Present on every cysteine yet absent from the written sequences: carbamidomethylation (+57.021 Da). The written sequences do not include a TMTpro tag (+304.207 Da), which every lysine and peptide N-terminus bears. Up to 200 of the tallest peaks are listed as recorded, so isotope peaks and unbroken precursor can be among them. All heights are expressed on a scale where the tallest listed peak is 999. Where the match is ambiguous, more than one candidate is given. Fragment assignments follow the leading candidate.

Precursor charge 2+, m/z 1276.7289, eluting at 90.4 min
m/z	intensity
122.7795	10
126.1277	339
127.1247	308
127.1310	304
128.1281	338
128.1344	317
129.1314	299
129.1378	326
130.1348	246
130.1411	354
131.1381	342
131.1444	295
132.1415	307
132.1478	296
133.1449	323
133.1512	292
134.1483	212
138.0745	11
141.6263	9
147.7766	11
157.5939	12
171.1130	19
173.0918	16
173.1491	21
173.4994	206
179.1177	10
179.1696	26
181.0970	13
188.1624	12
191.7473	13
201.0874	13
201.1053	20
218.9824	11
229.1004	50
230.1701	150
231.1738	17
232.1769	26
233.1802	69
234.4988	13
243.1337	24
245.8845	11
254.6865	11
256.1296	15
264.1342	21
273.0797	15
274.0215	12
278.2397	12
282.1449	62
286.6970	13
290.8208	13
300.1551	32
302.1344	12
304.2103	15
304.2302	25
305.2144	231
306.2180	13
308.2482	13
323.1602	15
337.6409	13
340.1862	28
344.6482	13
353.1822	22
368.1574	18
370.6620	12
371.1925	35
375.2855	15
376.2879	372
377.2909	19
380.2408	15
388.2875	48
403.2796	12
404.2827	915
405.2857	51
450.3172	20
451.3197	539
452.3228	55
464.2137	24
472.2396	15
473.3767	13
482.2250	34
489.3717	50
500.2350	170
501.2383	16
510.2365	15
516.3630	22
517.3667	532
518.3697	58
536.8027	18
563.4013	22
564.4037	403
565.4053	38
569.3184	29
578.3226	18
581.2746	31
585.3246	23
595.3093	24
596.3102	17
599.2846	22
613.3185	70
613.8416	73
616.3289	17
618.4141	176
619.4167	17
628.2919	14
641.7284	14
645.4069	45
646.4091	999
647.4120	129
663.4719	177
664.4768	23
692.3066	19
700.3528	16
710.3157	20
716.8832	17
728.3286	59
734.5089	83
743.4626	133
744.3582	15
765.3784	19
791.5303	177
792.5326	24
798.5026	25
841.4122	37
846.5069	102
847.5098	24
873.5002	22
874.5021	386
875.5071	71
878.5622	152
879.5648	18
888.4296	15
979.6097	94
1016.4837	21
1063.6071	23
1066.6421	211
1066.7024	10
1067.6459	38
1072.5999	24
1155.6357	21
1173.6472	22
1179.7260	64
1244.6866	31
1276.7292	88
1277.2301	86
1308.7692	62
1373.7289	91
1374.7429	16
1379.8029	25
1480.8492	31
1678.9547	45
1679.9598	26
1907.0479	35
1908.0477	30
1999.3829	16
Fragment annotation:
- 451.3197: y1+
- 564.4037: y2+
- 663.4719: y3+
- 734.5089: y4+
- 791.5303: y5+
- 878.5622: y6+
- 979.6097: y7+
- 1066.6421: y8+
- 1179.7260: y9+
- 1308.7692: y10+
- 1379.8029: y11+
- 1480.8492: y12+
- 1678.9547: y14+
- 1907.0479: y16+
- 404.2827: b1+
- 517.3667: b2+
- 646.4091: b3+
- 743.4626: b4+
- 874.5021: b5+
- 1072.5999: b7+
- 1173.6472: b8+
- 1244.6866: b9+
- 1373.7289: b10+
- 1155.6357: b8-H2O+
- 376.2879: a1+
- 489.3717: a2+
- 618.4141: a3+
- 846.5069: a5+
- 1276.7292: prec++
- 171.1130: int(AV)
- 173.0918: int(TA)
- 201.0874: int(AE)
- 201.1053: int(PM-CO)
- 229.1004: int(PM)
- 243.1337: int(LE)
- 282.1449: int(PTT-H2O)
- 300.1551: int(PTT)
- 302.1344: int(TAE)
- 340.1862: int(LEP)
- 371.1925: int(PTTA)
- 500.2350: int(PTTAE)
- 599.2846: int(PMPTTA)
- 613.3185: int(PTTAEI)
- 305.2144: tag ion
- 126.1277: reporter
- 127.1247: reporter
- 127.1310: reporter
- 128.1281: reporter
- 128.1344: reporter
- 129.1314: reporter
- 129.1378: reporter
- 130.1348: reporter
- 130.1411: reporter
- 131.1381: reporter
- 131.1444: reporter
- 132.1415: reporter
- 132.1478: reporter
- 133.1449: reporter
- 133.1512: reporter
- 134.1483: reporter
- 306.2180: tag ion iso1
- 377.2909: a1+ iso1
- 405.2857: b1+ iso1
- 452.3228: y1+ iso1
- 501.2383: int(PTTAE) iso1
- 518.3697: b2+ iso1
- 565.4053: y2+ iso1
- 619.4167: a3+ iso1
- 647.4120: b3+ iso1
- 664.4768: y3+ iso1
- 792.5326: y5+ iso1
- 847.5098: a5+ iso1
- 875.5071: b5+ iso1
- 879.5648: y6+ iso1
- 1067.6459: y8+ iso1
- 1277.2301: prec++ iso1
- 1374.7429: b10+ iso1
- 1679.9598: y14+ iso1
- 1908.0477: y16+ iso1
Sequences that fit:
1. VLEPMPTTAEISTSGAVLK | 99%
Elemental formula: C101[13C]14H196N22[15N]4O35S; Precursor mass error: +0.2 ppm; Share of listed intensity explained: 87%; Backbone bonds with an ion: 17 of 18; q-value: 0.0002; Source protein: Contactin-1 (Cntn1, Q63198); Stretches of unproven order: P6-T7

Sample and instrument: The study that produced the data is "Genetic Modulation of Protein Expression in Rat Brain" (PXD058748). Material from Rattus norvegicus was analysed. Cleavage enzyme: trypsin. Acquired on Orbitrap Fusion with HCD.